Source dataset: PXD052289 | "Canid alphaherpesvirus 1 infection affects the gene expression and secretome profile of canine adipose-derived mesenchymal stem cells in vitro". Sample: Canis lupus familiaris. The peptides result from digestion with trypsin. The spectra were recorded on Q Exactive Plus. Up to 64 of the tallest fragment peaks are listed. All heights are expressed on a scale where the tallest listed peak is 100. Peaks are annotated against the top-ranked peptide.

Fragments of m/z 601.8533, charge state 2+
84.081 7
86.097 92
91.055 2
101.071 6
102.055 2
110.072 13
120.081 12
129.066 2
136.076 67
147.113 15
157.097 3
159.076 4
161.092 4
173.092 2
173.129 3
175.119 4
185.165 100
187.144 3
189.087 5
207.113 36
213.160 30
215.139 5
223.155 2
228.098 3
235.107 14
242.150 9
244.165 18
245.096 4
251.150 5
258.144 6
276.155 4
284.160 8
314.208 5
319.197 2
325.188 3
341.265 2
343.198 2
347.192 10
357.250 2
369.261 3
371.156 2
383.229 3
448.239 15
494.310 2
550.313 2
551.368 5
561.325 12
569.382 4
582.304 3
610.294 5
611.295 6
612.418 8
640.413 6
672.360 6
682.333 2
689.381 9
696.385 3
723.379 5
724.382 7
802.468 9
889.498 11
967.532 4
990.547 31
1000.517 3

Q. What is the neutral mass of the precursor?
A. Evaluating 2 × (m/z − 1.00728) gives 1201.692 Da.

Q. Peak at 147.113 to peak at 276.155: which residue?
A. Spacing 129.042 -> glutamate (E), residue mass 129.043.

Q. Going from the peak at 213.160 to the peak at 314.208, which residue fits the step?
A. The spacing comes out at 101.048. That corresponds to threonine (T), residue mass 101.048.

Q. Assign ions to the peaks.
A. 147.113 -> y1, 276.155 -> y2, 347.192 -> y3, 448.239 -> y4, 561.325 -> y5, 689.381 -> y6, 802.468 -> y7, 889.498 -> y8, 990.547 -> y9, 213.160 -> b2, 314.208 -> b3, 258.144 -> y2-H2O, 672.360 -> y6-NH3, 383.229 -> b4-H2O, 185.165 -> a2, 161.092 -> int TS-CO, 173.092 -> int TA, 187.144 -> int IT-CO, 189.087 -> int TS, 215.139 -> int IT, 242.150 -> int LQ, 325.188 -> int QLT-H2O, 343.198 -> int QLT, 84.081 -> imm K-NH3, 86.097 -> imm L/I, 101.071 -> imm Q, 102.055 -> imm E

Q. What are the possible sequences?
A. VITSLQLTAEK
How sure: high, 99%
Close rivals: -

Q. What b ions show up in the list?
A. b2 and b3.

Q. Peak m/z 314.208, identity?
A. m/z 314.208 is identified as b3, representing the first 3 residues (VIT), charge 1+.